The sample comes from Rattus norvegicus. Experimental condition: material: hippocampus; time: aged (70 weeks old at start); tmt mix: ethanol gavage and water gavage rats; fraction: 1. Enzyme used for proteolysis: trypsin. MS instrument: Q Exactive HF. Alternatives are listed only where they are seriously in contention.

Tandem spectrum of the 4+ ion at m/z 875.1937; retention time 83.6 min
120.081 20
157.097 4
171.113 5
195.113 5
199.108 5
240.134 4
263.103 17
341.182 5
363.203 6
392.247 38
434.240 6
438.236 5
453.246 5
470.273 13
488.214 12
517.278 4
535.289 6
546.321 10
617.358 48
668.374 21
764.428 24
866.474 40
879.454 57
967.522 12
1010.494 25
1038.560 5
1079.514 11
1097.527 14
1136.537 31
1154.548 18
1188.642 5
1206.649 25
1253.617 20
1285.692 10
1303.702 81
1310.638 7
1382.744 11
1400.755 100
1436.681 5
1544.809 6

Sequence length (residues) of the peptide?
Residues: 34.

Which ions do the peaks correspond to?
120.08	F immonium
157.10	internal-GV
171.11	internal-TP-CO
195.11	internal-PP
199.11	internal-TP
240.13	internal-PAA
263.10	internal-FD
341.18	internal-VGSP
363.20	internal-PPPA
392.25	b1
434.24	internal-PPPAA
438.24	internal-PPAAT
453.25	y4-NH3
470.27	y4
488.21	internal-PGAFD
535.29	internal-PPPAAT
546.32	b3
617.36	b4
668.37	y6
764.43	b5
866.47	y8
879.45	b6
967.52	y9
1010.49	b7
1038.56	y10
1079.51	b8-H2O
1097.53	b8
1136.54	b9-H2O
1154.55	b9
1188.64	y12-H2O
1206.65	y12
1253.62	b10
1285.69	y13-H2O
1303.70	y13
1310.64	b11
1382.74	y14-H2O
1400.76	y14
1436.68	b13-H2O
1544.81	y16

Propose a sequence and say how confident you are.
[TMTpro]-SPGAFDMSGVGGSLAESVGSPPPAATPTPTPPTR (99%)

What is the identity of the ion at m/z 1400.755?
At m/z 1400.755 the ion is y14, which denotes the last 14 residues (PPPAATPTPTPPTR), charge 1+.